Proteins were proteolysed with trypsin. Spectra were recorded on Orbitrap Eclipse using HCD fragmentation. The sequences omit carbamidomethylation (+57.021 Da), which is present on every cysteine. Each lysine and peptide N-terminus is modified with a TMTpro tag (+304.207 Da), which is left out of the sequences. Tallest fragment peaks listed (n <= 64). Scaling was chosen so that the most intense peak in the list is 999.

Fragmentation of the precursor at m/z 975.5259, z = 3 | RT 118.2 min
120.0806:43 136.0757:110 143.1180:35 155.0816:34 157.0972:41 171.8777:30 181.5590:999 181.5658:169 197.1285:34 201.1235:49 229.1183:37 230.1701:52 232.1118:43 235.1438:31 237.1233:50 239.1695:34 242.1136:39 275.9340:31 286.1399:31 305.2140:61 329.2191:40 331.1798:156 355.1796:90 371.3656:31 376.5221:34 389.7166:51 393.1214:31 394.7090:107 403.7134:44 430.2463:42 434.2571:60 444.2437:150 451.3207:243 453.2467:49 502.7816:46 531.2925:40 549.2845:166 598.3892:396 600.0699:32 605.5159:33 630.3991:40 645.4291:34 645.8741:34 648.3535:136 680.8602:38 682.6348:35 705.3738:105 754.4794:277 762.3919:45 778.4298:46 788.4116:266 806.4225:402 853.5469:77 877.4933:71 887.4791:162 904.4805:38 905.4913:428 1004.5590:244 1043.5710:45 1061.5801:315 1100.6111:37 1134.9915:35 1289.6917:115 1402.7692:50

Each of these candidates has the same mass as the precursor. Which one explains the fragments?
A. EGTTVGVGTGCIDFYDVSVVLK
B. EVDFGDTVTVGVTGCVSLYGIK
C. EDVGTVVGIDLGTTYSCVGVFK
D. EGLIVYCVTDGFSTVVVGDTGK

It's C: EDVGTVVGIDLGTTYSCVGVFK. b and y ions matched: 2 for A, 3 for B, 15 for C and 2 for D.

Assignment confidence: confident, 99%
Marked peaks: b6 (905.4913), b5 (806.4225), y2 (598.3892), b8 (1061.5801), y4 (754.4794), b5-H2O (788.4116), b7 (1004.5590), y1 (451.3207), b2 (549.2845), b6-H2O (887.4791), b3 (648.3535), b10 (1289.6917), imm Y (136.0757), b4 (705.3738), y5 (853.5469), a6 (877.4933), whole tag (305.2140), b1 (434.2571), b11 (1402.7692), internal-TV (201.1235), a5 (778.4298), b8-H2O (1043.5710), imm F (120.0806), internal-VG (157.0972), y7 (1100.6111), internal-ID (229.1183), internal-GID (286.1399)